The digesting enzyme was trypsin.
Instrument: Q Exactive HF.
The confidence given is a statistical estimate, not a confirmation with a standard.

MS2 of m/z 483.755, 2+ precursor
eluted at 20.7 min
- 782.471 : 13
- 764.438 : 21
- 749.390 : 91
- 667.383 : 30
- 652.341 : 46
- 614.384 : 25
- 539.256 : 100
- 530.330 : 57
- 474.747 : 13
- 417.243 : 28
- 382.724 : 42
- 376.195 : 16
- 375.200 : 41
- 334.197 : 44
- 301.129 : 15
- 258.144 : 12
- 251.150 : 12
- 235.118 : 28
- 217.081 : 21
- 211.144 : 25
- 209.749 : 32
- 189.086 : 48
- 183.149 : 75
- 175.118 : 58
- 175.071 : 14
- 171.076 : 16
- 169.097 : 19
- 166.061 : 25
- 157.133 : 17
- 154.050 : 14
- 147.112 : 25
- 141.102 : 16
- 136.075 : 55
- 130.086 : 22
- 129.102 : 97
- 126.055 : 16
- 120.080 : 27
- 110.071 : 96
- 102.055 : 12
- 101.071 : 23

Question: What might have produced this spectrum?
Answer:
1. DSPHIIER - confident

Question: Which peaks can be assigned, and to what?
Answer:
102.06,immonium E
110.07,immonium H
175.07,a2
175.12,y1
334.20,y5++
382.72,y6++
417.24,y3
474.75,p-H2O++
530.33,y4
667.38,y5
764.44,y6

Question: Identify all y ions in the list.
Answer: y1, y3, y4, y5 and y6.

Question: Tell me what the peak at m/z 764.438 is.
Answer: m/z: 764.438 | Ion: y6 | Description: the last 6 residues (PHIIER), charge 1+

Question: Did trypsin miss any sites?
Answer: None were missed.